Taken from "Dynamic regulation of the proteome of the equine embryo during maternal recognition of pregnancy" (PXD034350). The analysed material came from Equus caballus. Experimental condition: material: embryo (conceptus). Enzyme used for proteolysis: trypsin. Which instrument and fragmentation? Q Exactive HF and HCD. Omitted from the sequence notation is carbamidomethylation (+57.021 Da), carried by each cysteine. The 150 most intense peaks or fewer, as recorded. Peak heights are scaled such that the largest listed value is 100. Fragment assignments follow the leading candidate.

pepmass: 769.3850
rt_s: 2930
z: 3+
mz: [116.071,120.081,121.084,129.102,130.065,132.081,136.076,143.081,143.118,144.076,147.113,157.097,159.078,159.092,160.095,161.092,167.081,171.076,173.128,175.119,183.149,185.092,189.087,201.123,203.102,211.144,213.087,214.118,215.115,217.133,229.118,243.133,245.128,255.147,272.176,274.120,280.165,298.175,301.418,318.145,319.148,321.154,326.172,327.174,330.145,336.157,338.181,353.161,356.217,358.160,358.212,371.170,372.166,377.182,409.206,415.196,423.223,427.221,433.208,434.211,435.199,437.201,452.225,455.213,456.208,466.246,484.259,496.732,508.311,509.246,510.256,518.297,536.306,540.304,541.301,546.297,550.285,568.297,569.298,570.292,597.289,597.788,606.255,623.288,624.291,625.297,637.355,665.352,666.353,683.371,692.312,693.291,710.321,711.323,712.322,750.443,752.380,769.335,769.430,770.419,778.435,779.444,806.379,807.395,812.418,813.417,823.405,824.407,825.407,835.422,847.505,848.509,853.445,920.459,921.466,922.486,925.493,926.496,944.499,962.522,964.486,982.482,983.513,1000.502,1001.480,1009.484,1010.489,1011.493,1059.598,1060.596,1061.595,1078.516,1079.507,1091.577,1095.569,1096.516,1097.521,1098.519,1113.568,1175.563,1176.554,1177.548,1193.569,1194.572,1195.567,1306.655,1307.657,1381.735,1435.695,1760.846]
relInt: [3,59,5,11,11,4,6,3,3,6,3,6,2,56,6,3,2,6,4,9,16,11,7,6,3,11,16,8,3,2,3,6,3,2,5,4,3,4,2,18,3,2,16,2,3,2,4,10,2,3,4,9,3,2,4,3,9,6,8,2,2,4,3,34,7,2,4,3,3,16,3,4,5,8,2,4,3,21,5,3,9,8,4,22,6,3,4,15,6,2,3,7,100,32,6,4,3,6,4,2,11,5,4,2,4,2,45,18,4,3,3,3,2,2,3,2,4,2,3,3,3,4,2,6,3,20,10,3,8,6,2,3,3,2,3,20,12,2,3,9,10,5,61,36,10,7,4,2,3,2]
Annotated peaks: 175.119 -> y1, 338.181 -> y2, 452.225 -> y3, 509.246 -> y4, 623.288 -> y5, 710.321 -> y6, 823.405 -> y7, 1009.484 -> y8, 1096.516 -> y9, 1193.569 -> y10, 597.289 -> y10++, 1306.655 -> y11, 1435.695 -> y12, 1760.846 -> y15, 189.087 -> b2, 336.157 -> b3, 433.208 -> b4, 546.297 -> b5, 1000.502 -> b9, 321.154 -> y2-NH3, 435.199 -> y3-NH3, 692.312 -> y6-H2O, 693.291 -> y6-NH3, 806.379 -> y7-NH3, 496.732 -> y8-NH3++, 1175.563 -> y10-H2O, 171.076 -> b2-H2O, 318.145 -> b3-H2O, 415.196 -> b4-H2O, 853.445 -> b8-H2O, 982.482 -> b9-H2O, 1095.569 -> b10-H2O, 161.092 -> a2, 518.297 -> a5, 157.097 -> internal-PS-CO, 167.081 -> internal-PS-H2O, 173.128 -> internal-LS-CO, 183.149 -> internal-PL-CO, 185.092 -> internal-PS, 201.123 -> internal-LS, 211.144 -> internal-PL, 213.087 -> internal-PD, 217.133 -> internal-FP-CO, 229.118 -> internal-DL, 243.133 -> internal-LE, 245.128 -> internal-FP, 274.120 -> internal-SW, 280.165 -> internal-LPS-H2O, 298.175 -> internal-LPS, 326.172 -> internal-LPD, 353.161 -> internal-PSW-H2O, 356.217 -> internal-LEL, 358.160 -> internal-DLE, 358.212 -> internal-FPL, 371.170 -> internal-PSW, 423.223 -> internal-PLPD, 427.221 -> internal-ELPS, 455.213 -> internal-PDLE, 484.259 -> internal-LPSW, 536.306 -> internal-PLPDL, 568.297 -> internal-PDLEL, 665.352 -> internal-PLPDLE, 120.081 -> immonium F, 136.076 -> immonium Y, 159.092 -> immonium W, 121.084 -> immonium F iso1, 160.095 -> immonium W iso1, 319.148 -> b3-H2O iso1, 327.174 -> internal-LPD iso1, 434.211 -> b4 iso1, 569.298 -> internal-PDLEL iso1, 597.788 -> y10++ iso1, 624.291 -> y5 iso1, 625.297 -> y5 iso2, 666.353 -> internal-PLPDLE iso1, 711.323 -> y6 iso1, 712.322 -> y6 iso2, 824.407 -> y7 iso1, 825.407 -> y7 iso2, 1010.489 -> y8 iso1, 1011.493 -> y8 iso2, 1097.521 -> y9 iso1, 1098.519 -> y9 iso2, 1194.572 -> y10 iso1, 1195.567 -> y10 iso2, 1307.657 -> y11 iso1
Possible sequences: {"STFPLPDLELPSWLSNGNYR": 0.99}
Formula: C106H156N26O32
Error: -2.0 ppm
Bond coverage: 16 of 19
Protein: GM2 activator protein (GM2A, Q3S4D6)